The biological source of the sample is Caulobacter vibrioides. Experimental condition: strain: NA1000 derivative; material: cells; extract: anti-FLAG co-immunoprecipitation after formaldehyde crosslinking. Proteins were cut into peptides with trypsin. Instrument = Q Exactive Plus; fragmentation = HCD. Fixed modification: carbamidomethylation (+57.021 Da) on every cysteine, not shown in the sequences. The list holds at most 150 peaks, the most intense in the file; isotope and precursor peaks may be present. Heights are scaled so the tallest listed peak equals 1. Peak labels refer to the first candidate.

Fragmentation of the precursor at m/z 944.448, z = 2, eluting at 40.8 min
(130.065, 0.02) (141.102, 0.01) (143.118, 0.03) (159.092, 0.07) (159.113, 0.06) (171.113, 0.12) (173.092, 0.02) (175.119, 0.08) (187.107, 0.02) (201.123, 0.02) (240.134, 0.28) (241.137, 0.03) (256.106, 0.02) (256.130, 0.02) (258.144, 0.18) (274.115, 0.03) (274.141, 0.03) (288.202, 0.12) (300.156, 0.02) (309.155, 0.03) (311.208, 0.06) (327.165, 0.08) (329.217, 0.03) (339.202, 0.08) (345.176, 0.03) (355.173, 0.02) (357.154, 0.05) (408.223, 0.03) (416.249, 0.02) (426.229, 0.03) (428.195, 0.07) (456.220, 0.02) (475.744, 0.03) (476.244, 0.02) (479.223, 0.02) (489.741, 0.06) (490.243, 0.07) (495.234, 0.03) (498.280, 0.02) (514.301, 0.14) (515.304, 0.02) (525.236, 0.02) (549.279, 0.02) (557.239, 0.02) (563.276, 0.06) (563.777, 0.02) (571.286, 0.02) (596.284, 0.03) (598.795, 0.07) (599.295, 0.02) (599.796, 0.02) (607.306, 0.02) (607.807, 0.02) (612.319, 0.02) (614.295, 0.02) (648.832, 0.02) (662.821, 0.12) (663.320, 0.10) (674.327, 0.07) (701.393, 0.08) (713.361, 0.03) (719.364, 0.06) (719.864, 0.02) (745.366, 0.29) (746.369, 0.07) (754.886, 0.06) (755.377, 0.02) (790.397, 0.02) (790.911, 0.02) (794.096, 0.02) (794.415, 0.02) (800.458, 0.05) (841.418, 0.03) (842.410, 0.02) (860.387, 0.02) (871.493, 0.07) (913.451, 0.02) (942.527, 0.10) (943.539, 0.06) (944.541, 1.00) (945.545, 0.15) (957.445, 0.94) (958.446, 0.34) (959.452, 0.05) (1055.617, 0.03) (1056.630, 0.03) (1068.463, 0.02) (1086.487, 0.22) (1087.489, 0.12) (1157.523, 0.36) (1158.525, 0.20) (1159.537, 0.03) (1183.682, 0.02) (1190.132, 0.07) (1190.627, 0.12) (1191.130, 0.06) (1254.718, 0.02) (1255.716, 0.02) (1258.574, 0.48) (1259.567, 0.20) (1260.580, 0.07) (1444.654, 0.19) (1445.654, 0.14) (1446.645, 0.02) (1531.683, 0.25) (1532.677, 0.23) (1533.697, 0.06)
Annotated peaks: 175.119 [y1 +R] | 288.202 [y2 +L] | 514.301 [y4 +PE] | 674.327 [y5 +C] | 745.366 [y6 +A] | 860.387 [y7 +D] | 957.445 [y8 +P] | 479.223 [y8++] | 1086.487 [y9 +E] | 1157.523 [y10 +A] | 1258.574 [y11 +T] | 1444.654 [y12 +W] | 1531.683 [y13 +S] | 171.113 [b2 +VA] | 258.144 [b3 +S] | 240.134 [b3-H2O] | 339.202 [b4-H2O] | 612.319 [b6-H2O] | 713.361 [b7-H2O] | 143.118 [a2] | 159.113 [internal SV-CO] | 173.092 [internal TA] | 187.107 [internal SV] | 256.130 [internal SVS-H2O] | 274.141 [internal SVS] | 345.176 [internal ASVS] | 159.092 [immonium W] | 241.137 [b3-H2O isotope] | 515.304 [y4 isotope] | 746.369 [y6 isotope] | 958.446 [y8 isotope] | 959.452 [y8 2nd isotope] | 1087.489 [y9 isotope] | 1158.525 [y10 isotope] | 1159.537 [y10 2nd isotope] | 1259.567 [y11 isotope] | 1260.580 [y11 2nd isotope] | 1445.654 [y12 isotope] | 1532.677 [y13 isotope]
Best match: VASVSWTAEPDACPELR, very strong, 99%
Formula: C81H126N22O28S
Calculated monoisotopic mass: 1886.8833 Da
Matched intensity: 61%
Source protein: DUF4440 domain-containing protein (CCNA_00121, A0A0H3C2T4)
Residues: 134-150
Species: Caulobacter vibrioides
Observed mass: 1886.881 Da